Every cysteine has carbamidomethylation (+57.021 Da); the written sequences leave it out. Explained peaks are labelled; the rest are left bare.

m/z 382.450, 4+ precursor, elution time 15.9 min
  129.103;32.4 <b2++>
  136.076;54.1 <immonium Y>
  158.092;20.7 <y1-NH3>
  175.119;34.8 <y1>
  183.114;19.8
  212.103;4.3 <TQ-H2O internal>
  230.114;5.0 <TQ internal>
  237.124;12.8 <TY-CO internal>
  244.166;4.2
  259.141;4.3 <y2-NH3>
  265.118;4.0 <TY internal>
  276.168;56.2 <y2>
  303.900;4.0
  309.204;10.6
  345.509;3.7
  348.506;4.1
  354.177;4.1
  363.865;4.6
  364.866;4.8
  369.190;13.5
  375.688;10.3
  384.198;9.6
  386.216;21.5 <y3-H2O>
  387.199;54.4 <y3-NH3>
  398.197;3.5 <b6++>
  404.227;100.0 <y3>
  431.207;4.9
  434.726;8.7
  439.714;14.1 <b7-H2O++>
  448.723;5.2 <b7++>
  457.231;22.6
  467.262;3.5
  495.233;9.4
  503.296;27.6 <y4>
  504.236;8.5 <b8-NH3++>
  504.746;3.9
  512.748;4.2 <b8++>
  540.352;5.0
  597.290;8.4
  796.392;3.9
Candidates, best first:
1. KKNCTYTQVQTR - near certain
Modified residues: only the fixed ones
Chemical formula: C63H107N21O21S
Explained intensity: 74%
Cleavages seen: 7 of 11
Neutral mass: 1525.771 Da
Order not shown by the fragments: N3-Y6

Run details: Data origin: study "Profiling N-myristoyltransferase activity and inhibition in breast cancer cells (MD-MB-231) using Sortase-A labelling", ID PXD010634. The biological source of the sample is Homo sapiens. Sample details: strain: MDA-MB-231; material: cell lysate; treatment: IMP-1088 (NMT inhibitor); dose: 100 nM; time: 24 h; medium: low-glucose DMEM with 10% FBS; extract: no SrtA control, biotin peptide enrichment. Digestion was done with trypsin. Fragmentation: HCD; instrument: Q Exactive.